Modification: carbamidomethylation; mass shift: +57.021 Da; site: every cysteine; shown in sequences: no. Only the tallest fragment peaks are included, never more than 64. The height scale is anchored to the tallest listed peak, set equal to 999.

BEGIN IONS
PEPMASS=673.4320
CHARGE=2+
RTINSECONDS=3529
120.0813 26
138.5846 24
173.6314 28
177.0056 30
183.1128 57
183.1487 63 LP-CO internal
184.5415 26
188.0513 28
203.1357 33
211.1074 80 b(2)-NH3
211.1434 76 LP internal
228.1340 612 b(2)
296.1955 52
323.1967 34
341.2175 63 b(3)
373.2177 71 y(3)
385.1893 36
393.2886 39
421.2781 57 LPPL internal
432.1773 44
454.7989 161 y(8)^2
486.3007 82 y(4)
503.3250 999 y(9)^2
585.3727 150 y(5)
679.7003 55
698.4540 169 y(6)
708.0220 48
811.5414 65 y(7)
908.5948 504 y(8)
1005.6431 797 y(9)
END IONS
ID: LNLPPLLVLPTR [near certain]
Chemical formula: C64H112N16O15
Precursor error: +0.1 ppm
Cleavages seen: 8 of 11
Observed mass: 1344.849 Da
Residues the ladder does not order: L1-N2, P10-R12

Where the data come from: Biological source: Homo sapiens. The experiment used HCD for fragmentation.